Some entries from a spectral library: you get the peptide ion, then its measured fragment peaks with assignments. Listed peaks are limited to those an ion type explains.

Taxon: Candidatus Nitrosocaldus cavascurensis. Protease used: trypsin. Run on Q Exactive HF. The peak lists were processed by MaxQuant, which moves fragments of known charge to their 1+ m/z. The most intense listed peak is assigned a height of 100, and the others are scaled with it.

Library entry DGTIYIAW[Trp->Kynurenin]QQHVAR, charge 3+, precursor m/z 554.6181
136.076 / 59.8 imm Y
173.056 / 6.7 b(2)
175.119 / 14.3 y(1)
246.108 / 7.4 a(3)
246.156 / 10.2 y(2)
256.093 / 23.1 b(3)-H2O
274.102 / 33.9 b(3)
345.224 / 12.4 y(3)
482.283 / 25.4 y(4)
491.749 / 5.6 y(8)-NH3^2
610.343 / 29.2 y(5)
738.399 / 46.4 y(6)
928.473 / 45.3 y(7)
999.508 / 100.0 y(8)
1112.593 / 28.6 y(9)
1275.654 / 24.9 y(10)
Estimated confidence: 90%

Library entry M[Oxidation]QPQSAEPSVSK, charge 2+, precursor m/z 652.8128
101.071 / 3.5 imm Q
129.102 / 5.7 y(1)-H2O
147.113 / 4.1 y(1)
212.103 / 8.5 b(2)-CH4SO
234.144 / 8.8 y(2)
259.074 / 8.2 b(2)-NH3
276.101 / 31.8 b(2)
313.150 / 2.6 internal PQS
513.230 / 8.5 internal PQSAE
517.297 / 33.7 y(5)
620.812 / 3.1 prec-CH4SO^2
628.330 / 2.5 y(6)-H2O
646.339 / 4.4 y(6)
717.375 / 4.9 y(7)
804.410 / 19.3 y(8)
915.440 / 3.3 y(9)-NH3
932.466 / 2.5 y(9)
1011.504 / 5.4 y(10)-H2O
1029.520 / 100.0 y(10)
Estimated confidence: 99%